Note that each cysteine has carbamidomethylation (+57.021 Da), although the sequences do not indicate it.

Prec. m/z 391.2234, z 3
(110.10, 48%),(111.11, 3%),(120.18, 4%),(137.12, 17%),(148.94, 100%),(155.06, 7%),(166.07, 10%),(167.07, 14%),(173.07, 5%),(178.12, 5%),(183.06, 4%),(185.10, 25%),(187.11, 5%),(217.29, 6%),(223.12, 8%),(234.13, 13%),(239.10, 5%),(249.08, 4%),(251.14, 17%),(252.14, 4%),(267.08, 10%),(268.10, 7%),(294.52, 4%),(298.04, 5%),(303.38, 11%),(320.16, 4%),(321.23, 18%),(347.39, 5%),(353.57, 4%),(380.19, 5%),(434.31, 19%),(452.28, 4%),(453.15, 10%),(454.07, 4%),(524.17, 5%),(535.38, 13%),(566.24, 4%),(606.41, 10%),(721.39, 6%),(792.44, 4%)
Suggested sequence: LHEADATLK(+8)R(+10)
Match probability: 0.99
Close rivals: none close
Formula: C37[13C]12H84N10[15N]6O16 | Precursor mass error: +0.7 ppm | Share of listed intensity explained: 46% | Cleavages seen: 8 of 9 | From protein: Golgin subfamily A member 5 (GOLGA5, Q8TBA6) | Taxon: Homo sapiens | Stretches of unproven order: L1-H2
Peak assignments: immonium H 110.10, y1-H2O 167.07, y1 185.10, a2 223.12, b2-NH3 234.13, b2 251.14, y2 321.23, b3 380.19, y3 434.31, y8-H2O²⁺ 452.28, y4 535.38, b5 566.24, y5 606.41, y6 721.39, y7 792.44

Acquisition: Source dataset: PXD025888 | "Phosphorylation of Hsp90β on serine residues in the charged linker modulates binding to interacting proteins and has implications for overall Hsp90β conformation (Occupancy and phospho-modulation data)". The sample under study is from Homo sapiens. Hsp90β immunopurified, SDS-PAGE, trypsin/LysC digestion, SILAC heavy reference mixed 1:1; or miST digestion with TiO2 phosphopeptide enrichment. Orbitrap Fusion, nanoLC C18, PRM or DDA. The peptides were measured on Orbitrap Fusion. Fragment tolerance: 0.5 m/z.